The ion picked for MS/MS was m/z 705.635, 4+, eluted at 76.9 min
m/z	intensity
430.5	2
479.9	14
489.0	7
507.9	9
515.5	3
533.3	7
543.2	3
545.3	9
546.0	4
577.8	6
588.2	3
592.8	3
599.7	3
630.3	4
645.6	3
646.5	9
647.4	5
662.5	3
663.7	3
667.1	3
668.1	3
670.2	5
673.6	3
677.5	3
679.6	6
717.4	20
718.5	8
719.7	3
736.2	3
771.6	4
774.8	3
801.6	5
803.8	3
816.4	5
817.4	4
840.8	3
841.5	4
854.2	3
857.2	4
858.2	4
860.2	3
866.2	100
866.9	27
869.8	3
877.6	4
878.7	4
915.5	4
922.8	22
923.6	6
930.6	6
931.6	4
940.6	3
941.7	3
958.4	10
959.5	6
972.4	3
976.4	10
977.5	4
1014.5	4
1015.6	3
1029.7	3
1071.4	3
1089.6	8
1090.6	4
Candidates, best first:
  NVNFLTSTVIPEFVTQVNVALDALSK | 0.99
Modifications: none
Formula: C128H207N31O40
Monoisotopic mass: 2818.5117 Da
Explained intensity: 50%
Backbone bonds with an ion: 7 of 25
Protein: Catenin alpha-3 (Ctnna3, Q65CL1)
Measured neutral mass: 2818.511 Da
Ion assignments: 533.3 = y5+ | 545.3 = b10++ | 588.2 = b5+ | 646.5 = y6+ | 647.4 = y6+ isotope | 717.4 = y7+ | 718.5 = y7+ isotope | 816.4 = y8+ | 866.2 = y16++ | 922.8 = y17++ | 958.4 = b9-H2O+ | 976.4 = b9+ | 977.5 = b9+ isotope | 1089.6 = b10+ | 1090.6 = b10+ isotope

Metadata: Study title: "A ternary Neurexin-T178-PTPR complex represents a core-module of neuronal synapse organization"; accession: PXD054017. The study's record names Mus musculus and Rattus norvegicus. The protein sample was treated with trypsin for digestion. Fragment ions were generated by CID. Fragments were measured at unit resolution, so match them within 0.5 m/z.